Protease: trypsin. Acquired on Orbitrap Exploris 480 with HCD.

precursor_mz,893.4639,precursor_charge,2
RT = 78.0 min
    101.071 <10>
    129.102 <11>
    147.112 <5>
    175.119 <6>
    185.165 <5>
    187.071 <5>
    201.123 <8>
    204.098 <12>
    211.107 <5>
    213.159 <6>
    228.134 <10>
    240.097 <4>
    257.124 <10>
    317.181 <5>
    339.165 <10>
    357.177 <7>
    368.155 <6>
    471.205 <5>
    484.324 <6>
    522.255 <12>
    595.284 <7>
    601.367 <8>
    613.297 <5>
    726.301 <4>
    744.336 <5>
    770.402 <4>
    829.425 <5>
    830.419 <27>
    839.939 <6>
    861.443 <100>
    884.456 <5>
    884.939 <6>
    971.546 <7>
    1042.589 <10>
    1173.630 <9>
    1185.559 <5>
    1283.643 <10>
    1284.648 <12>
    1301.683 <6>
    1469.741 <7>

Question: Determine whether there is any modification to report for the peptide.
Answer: No, none to report.

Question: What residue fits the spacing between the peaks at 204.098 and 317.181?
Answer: They sit 113.083 apart, and that matches leucine or isoleucine (L/I) (residue mass 113.084).

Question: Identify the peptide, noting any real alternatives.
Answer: EVQQQMAEQLKGVINA
Confidence: 0.99

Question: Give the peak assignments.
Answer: y2 at 204.098, imm(Q) at 101.071, y10 at 1042.589, b3-H2O at 339.165, y11 at 1173.630, y6 at 601.367, a2 at 201.123, b13 at 1469.741, y9 at 971.546, b5-H2O at 595.284, b3 at 357.177, y12 at 1301.683, b15-H2O(2+) at 839.939, y2-NH3 at 187.071, b10 at 1185.559, y3 at 317.181, b6 at 744.336, b5 at 613.297, p-H2O(2+) at 884.456, b2-H2O at 211.107, y14-H2O(2+) at 770.402

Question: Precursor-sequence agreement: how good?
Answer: Since the calculated m/z is 893.4618, the error works out to +2.3 ppm.

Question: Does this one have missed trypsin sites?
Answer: Total missed: 1 (after K11).

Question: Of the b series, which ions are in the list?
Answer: b3, b5, b6, b10 and b13.